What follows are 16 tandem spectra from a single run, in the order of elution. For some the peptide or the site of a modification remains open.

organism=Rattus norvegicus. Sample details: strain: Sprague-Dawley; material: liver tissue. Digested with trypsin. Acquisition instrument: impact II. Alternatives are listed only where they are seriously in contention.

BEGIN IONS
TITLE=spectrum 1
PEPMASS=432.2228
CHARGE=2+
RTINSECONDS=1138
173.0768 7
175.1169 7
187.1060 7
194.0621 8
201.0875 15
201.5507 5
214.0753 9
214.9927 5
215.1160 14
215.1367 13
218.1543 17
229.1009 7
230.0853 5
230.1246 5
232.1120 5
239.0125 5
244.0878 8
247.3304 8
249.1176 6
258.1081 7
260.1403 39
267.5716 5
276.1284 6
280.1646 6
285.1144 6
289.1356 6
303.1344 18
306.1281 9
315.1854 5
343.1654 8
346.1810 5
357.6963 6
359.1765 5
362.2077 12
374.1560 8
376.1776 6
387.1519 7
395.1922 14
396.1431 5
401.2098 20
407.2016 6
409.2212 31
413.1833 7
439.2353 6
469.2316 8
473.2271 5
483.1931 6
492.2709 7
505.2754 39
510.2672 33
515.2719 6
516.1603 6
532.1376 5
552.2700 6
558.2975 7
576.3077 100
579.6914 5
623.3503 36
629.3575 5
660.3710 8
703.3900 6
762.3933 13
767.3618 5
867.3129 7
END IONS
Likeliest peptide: TWASSGVR
Confidence: 0.95
Molecular formula: C37H58N12O12
Calculated mass: 862.4297 Da
Taxon: Rattus norvegicus
Precursor neutral mass: 862.431 Da
Marked peaks: {"y6+": 576.3077, "a2+": 260.1403, "y5+": 505.2754, "y4-NH3+": 401.2098, "y7+": 762.3933, "y1+": 175.1169, "y6-H2O+": 558.2975, "b3+": 359.1765}

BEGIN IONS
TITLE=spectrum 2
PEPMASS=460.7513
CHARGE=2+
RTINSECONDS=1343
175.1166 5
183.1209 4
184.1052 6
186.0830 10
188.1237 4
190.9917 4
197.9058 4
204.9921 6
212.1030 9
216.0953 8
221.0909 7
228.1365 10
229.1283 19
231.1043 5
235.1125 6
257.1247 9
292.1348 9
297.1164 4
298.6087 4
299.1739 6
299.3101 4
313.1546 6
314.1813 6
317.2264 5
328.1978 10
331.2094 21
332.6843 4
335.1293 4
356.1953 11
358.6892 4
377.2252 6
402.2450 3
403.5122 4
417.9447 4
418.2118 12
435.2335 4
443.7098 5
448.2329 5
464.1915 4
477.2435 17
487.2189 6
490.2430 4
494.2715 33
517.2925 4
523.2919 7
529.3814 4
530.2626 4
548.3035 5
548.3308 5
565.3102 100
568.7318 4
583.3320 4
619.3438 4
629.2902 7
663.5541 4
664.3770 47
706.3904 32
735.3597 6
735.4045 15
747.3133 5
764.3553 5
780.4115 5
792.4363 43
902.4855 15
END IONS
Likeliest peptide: GAGAVAYGVR
Confidence: 0.99
Molecular formula: C40H65N13O12
Calculated mass: 919.4876 Da
Taxon: Rattus norvegicus
Precursor neutral mass: 919.488 Da
Marked peaks: {"y5+": 565.3102, "y6+": 664.3770, "y8+": 792.4363, "y4+": 494.2715, "y3+": 331.2094, "a4+": 229.1283, "y4-NH3+": 477.2435, "b5+": 356.1953, "a5+": 328.1978, "internal GAV": 228.1365, "b4+": 257.1247, "internal YG": 221.0909, "internal AGAV": 299.1739, "y3-NH3+": 314.1813, "y1+": 175.1166}

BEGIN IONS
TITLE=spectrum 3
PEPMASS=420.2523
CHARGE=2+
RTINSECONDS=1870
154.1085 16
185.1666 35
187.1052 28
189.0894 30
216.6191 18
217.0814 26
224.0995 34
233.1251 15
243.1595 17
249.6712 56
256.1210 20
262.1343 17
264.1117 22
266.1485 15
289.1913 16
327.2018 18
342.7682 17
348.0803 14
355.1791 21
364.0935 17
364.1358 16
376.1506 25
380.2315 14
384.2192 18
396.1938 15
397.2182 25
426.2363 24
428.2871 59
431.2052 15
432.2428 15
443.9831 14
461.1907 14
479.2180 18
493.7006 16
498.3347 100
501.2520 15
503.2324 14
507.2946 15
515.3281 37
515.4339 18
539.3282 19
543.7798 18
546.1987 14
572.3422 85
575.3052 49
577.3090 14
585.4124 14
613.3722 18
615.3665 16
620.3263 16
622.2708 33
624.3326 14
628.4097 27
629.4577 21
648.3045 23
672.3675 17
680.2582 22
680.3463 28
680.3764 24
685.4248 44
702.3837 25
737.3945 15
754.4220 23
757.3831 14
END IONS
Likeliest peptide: GPLGSPLAK
Confidence: 0.80
Precursor neutral mass: 838.490 Da
Marked peaks: {"y6+": 572.3422, "y4+": 428.2871, "y7+": 685.4248, "y5+": 515.3281}

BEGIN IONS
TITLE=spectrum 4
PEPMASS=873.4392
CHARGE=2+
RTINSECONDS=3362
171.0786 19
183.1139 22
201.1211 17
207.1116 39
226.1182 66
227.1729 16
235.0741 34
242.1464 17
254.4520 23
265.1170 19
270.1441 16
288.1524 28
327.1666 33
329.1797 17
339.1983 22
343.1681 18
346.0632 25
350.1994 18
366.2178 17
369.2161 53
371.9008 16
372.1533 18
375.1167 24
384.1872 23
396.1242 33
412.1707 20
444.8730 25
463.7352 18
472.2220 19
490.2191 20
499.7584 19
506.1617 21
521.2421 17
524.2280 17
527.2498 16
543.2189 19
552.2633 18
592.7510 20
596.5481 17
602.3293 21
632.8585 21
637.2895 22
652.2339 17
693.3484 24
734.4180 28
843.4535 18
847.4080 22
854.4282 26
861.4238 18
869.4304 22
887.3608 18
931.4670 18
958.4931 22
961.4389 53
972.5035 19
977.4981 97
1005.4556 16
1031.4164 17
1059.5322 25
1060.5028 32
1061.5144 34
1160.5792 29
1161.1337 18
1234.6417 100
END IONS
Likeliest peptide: VTSVAEVVNNDPMVGSK
Confidence: 0.60
Precursor neutral mass: 1744.864 Da
Marked peaks: {"y9+": 961.4389, "b4-H2O+": 369.2161, "y10+ M+1": 1061.5144, "y10+": 1060.5028, "b3+": 288.1524, "y8+": 847.4080, "b2-H2O+": 183.1139, "y9-H2O++": 472.2220, "b2+": 201.1211, "b3-H2O+": 270.1441}

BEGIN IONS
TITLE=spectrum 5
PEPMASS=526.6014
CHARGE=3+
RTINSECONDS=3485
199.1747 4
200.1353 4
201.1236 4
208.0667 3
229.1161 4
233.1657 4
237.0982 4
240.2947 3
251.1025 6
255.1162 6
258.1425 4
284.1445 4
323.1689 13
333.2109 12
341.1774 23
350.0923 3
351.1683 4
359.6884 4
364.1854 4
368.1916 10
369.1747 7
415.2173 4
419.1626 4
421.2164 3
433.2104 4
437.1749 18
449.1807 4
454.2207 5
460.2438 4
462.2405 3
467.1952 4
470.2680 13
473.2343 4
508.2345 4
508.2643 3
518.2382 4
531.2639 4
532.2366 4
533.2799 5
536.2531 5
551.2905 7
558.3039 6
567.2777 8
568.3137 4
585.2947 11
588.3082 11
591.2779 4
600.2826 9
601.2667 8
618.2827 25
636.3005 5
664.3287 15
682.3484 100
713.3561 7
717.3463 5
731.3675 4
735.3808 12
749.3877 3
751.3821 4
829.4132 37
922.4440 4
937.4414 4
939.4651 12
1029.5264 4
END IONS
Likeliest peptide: QGSLYSLFPDHSVK
Confidence: 0.99
Molecular formula: C72H108N18O22
Calculated mass: 1576.7886 Da
Taxon: Rattus norvegicus
Precursor neutral mass: 1576.782 Da
Marked peaks: {"y6+": 682.3484, "y7+": 829.4132, "b6-H2O+": 618.2827, "internal PDHS": 437.1749, "y6-H2O+": 664.3287, "y4+": 470.2680, "y3+": 333.2109, "y5+": 585.2947, "b4-H2O+": 368.1916, "y5-H2O+": 567.2777, "b4-NH3+": 369.1747, "internal YS": 251.1025, "b6+": 636.3005, "internal SL": 201.1236, "y9+": 1029.5264, "b7-H2O+": 731.3675, "internal GSL": 258.1425, "internal LFPD": 473.2343, "y5-H2O++": 284.1445, "b5-NH3+": 532.2366, "internal SLY": 364.1854, "b7+": 749.3877}

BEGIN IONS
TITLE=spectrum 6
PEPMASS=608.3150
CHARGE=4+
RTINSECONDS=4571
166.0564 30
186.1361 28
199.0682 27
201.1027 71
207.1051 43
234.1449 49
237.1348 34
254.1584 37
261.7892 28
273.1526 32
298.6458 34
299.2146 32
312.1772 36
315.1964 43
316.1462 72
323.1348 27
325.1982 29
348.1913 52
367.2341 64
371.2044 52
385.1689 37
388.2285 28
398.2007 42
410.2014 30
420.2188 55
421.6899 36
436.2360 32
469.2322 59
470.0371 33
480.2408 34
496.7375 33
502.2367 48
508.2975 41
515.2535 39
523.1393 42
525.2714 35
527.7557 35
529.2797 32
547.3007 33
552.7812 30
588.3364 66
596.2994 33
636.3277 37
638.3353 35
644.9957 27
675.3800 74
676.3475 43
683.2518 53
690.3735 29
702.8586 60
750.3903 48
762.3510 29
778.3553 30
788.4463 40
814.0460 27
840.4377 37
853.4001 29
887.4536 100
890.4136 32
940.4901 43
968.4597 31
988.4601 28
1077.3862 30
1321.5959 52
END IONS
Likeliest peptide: AAGGPLEPFWALYAVHNQPHVR
Confidence: 0.90
Molecular formula: C114H164N32O28
Calculated mass: 2429.2393 Da
Taxon: Rattus norvegicus
Precursor neutral mass: 2429.231 Da
Marked peaks: {"y7+": 887.4536, "y6+": 750.3903, "y4+": 508.2975, "b9+": 840.4377, "b7+": 596.2994, "y9++": 529.2797}

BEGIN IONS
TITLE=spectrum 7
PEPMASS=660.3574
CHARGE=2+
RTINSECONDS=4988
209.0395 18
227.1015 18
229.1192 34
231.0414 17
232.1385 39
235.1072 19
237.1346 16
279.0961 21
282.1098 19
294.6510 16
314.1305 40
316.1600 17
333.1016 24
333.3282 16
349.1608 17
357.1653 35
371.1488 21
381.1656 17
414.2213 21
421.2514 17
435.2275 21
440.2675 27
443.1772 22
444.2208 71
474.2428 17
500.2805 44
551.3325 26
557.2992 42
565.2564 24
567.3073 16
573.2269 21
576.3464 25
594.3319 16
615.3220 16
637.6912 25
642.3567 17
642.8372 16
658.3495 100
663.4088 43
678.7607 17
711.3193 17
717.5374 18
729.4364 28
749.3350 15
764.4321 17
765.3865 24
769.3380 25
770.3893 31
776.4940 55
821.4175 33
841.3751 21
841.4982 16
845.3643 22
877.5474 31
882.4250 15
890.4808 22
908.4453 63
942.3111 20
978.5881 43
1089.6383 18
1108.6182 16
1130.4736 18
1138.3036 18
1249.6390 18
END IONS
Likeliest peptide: DPETTLLVYLR
Confidence: 0.98
Molecular formula: C60H98N14O19
Calculated mass: 1318.7133 Da
Taxon: Rattus norvegicus
Precursor neutral mass: 1318.700 Da
Marked peaks: {"y6+": 776.4940, "y5+": 663.4088, "y8+": 978.5881, "a3+": 314.1305, "y7+": 877.5474, "b7+": 770.3893, "b4+": 443.1772, "y9-H2O+": 1089.6383, "y10-NH3++": 594.3319}

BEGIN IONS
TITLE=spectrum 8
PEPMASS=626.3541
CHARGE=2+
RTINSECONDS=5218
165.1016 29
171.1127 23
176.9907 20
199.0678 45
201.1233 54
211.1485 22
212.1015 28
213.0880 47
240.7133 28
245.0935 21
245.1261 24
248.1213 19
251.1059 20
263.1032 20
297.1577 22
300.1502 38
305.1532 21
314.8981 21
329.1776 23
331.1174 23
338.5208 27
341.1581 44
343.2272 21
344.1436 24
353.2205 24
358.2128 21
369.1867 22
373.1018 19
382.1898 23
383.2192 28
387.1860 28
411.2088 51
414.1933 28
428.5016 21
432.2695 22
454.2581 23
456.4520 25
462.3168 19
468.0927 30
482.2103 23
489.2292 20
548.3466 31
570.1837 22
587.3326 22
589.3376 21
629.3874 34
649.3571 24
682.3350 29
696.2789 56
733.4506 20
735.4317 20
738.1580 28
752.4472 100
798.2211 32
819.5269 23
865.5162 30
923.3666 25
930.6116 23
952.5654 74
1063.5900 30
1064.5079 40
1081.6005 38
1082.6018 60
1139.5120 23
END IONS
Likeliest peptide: AVESLGFILFR
Confidence: 0.99
Molecular formula: C60H94N14O15
Calculated mass: 1250.7023 Da
Taxon: Rattus norvegicus
Precursor neutral mass: 1250.694 Da
Marked peaks: {"y6+": 752.4472, "y8+": 952.5654, "y9+": 1081.6005, "b3+": 300.1502, "y4+": 548.3466, "y9-H2O+": 1063.5900, "y7+": 865.5162, "b4+": 387.1860, "b2+": 171.1127, "y6-NH3+": 735.4317}

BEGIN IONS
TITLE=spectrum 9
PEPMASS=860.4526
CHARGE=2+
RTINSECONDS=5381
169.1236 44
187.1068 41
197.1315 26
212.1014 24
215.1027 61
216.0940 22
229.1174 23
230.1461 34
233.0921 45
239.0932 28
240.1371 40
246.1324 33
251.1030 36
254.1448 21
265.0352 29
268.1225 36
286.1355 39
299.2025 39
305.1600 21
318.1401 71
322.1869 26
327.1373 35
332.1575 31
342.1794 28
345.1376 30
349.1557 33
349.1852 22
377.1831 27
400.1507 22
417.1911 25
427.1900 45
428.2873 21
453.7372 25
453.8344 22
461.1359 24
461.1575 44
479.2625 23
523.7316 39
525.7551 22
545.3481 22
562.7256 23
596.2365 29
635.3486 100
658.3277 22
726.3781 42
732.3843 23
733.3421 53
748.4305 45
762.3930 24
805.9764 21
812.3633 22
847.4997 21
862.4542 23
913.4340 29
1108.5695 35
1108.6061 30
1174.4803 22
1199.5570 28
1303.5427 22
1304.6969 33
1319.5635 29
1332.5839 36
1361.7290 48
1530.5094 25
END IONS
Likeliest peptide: VPYGPVMEVLPYLSR
Confidence: 0.80
Precursor neutral mass: 1718.891 Da
Marked peaks: {"y5+": 635.3486, "y6+": 748.4305, "b3-H2O+": 342.1794, "y13++": 762.3930, "y7+": 847.4997}

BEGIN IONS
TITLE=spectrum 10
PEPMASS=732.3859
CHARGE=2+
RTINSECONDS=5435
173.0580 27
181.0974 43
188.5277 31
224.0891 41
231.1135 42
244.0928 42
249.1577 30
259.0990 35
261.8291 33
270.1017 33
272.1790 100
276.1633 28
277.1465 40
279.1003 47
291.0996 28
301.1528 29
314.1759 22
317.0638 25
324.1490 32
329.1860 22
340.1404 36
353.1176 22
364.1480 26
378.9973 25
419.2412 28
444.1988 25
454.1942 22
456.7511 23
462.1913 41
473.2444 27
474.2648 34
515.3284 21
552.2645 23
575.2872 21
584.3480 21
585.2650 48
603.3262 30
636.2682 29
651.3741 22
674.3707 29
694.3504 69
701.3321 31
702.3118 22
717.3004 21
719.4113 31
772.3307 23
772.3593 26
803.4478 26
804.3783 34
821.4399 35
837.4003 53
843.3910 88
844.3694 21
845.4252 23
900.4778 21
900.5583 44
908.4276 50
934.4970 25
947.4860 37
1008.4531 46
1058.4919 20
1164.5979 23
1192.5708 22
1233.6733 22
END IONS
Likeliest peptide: MVIEAVFEDLAVK
Confidence: 0.40
Precursor neutral mass: 1462.757 Da
Marked peaks: {"b2+": 231.1135, "y7+": 821.4399, "y6+": 674.3707, "b4+": 473.2444, "y11+": 1233.6733}

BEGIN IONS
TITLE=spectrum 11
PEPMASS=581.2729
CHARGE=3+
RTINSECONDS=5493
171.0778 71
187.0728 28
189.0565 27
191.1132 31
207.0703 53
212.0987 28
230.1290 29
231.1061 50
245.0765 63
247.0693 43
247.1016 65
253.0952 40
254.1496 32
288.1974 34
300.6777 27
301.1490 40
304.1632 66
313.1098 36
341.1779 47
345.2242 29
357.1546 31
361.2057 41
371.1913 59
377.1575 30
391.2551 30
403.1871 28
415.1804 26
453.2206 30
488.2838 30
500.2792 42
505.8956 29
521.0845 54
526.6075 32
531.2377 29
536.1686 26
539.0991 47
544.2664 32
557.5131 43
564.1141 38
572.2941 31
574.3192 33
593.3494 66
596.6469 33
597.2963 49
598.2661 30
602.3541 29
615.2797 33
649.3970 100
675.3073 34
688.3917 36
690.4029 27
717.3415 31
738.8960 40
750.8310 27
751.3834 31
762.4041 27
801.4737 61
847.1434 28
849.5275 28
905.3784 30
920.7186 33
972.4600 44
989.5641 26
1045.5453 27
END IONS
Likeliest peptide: DMFGVFFFNHPDLR
Confidence: 0.45
Precursor neutral mass: 1740.797 Da
Marked peaks: {"y4+": 500.2792, "y2+": 288.1974, "y6+": 751.3834}

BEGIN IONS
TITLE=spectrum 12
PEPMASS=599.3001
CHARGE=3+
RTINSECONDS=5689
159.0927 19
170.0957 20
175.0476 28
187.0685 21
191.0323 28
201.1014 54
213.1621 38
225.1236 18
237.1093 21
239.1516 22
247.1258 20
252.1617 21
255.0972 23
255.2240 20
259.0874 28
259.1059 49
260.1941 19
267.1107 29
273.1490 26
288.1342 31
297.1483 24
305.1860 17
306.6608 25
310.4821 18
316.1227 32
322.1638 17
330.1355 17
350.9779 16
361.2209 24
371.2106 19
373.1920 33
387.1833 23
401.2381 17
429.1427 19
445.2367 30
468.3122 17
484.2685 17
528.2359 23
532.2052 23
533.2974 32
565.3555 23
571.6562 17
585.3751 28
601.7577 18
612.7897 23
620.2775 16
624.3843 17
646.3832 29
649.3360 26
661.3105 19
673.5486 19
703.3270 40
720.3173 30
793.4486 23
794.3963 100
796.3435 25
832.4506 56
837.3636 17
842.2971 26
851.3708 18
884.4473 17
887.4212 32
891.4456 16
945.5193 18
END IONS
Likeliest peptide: GEEIQYMLWLSADLK
Confidence: 0.70
Precursor neutral mass: 1794.878 Da
Marked peaks: {"y7+": 832.4506, "y5+": 533.2974, "b6+": 720.3173, "y6+": 646.3832, "b2+": 187.0685, "imm. W": 159.0927, "y2+": 260.1941, "b7+": 851.3708}

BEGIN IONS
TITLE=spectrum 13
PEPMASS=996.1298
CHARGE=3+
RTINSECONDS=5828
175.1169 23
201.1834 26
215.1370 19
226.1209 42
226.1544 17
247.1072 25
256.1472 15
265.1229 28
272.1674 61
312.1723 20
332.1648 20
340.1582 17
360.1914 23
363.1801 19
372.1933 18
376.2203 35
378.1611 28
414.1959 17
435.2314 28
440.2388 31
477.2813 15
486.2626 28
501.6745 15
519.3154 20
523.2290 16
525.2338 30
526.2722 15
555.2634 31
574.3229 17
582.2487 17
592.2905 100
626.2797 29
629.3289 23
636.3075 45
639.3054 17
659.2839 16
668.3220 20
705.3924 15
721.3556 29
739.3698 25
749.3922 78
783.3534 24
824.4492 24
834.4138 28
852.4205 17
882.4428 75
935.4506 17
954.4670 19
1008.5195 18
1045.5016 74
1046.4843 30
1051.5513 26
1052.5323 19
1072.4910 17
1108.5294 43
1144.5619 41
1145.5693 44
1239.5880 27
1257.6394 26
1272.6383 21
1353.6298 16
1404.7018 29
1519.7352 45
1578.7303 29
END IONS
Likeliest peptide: [Carbamyl]-HVQDIIWSQEEPQNMGPWSFVYPR
Confidence: 0.40
Precursor neutral mass: 2985.368 Da
Marked peaks: {"b6+": 749.3922, "y2+": 272.1674, "b5+": 636.3075, "y9+": 1108.5294, "y13+": 1578.7303, "y3+": 435.2314, "y10+": 1239.5880, "y8+": 1051.5513, "internal VYP": 360.1914, "y1+": 175.1169, "y11-H2O++": 668.3220, "y7+": 954.4670, "b7+": 935.4506, "internal PQN": 340.1582, "y11+": 1353.6298, "b4+": 523.2290, "y8++": 526.2722}

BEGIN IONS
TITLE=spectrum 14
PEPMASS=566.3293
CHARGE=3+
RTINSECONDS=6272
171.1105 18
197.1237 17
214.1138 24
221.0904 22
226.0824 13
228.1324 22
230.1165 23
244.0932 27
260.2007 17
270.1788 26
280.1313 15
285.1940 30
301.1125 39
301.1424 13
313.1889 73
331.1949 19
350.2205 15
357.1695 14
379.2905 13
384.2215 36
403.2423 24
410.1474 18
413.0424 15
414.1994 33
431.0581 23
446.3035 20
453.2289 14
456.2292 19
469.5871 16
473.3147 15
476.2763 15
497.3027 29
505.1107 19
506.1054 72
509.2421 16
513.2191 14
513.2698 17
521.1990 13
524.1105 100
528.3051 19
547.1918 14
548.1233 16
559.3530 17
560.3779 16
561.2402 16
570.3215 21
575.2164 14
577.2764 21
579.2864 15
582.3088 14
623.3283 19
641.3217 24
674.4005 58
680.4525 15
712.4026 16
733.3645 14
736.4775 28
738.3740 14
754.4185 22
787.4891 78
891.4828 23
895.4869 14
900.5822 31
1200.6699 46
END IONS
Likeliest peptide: [Carbamyl]-IGVAIGDQILDLSVIK
Confidence: 0.90
Molecular formula: C76H133N19O24
Calculated mass: 1695.9771 Da
Taxon: Rattus norvegicus
Precursor neutral mass: 1695.966 Da
Marked peaks: {"y7+": 787.4891, "b3+": 313.1889, "y6+": 674.4005, "y11+": 1200.6699, "internal GDQ": 301.1125, "b4+": 384.2215, "internal IGDQ": 414.1994, "y8+": 900.5822, "a3+": 285.1940, "b5+": 497.3027, "internal GVA": 228.1324, "y4+": 446.3035, "y2+": 260.2007}

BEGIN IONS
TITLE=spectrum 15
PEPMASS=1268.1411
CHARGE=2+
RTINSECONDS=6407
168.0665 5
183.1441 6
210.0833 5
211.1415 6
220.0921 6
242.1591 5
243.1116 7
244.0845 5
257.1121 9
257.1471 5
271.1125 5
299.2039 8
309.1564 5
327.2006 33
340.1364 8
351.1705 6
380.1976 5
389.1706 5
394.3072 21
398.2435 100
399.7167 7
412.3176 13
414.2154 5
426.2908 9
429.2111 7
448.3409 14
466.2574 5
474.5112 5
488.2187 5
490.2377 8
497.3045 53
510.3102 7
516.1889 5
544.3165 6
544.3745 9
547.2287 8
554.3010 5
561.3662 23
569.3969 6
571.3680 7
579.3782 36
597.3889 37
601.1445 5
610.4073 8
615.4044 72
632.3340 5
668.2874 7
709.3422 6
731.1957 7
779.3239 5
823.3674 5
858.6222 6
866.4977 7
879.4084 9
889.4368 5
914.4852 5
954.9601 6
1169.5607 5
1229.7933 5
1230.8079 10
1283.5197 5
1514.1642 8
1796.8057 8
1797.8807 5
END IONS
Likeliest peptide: unknown
Precursor neutral mass: 2534.268 Da

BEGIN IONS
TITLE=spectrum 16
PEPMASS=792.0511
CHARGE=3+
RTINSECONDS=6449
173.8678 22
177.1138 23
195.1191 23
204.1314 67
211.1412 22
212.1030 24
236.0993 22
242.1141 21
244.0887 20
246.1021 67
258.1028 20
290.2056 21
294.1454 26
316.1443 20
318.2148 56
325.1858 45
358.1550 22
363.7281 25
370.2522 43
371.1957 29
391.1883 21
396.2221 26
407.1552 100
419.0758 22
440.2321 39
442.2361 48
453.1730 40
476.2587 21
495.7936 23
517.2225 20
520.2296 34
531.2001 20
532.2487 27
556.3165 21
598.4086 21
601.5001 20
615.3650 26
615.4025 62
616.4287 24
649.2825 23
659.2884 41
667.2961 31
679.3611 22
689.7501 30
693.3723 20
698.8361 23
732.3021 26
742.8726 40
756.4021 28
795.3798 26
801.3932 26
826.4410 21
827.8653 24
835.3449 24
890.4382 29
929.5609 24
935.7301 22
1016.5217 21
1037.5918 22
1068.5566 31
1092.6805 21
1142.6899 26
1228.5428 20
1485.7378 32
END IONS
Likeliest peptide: [Carbamyl]-AEYLEQLPGMMELFSQFLGK
Confidence: 0.40
Precursor neutral mass: 2373.131 Da
Marked peaks: {"b3+": 407.1552, "y2+": 204.1314, "y13++": 742.8726, "y9+": 1068.5566, "b7+": 890.4382, "b5+": 649.2825, "y7+": 826.4410, "b2+": 244.0887}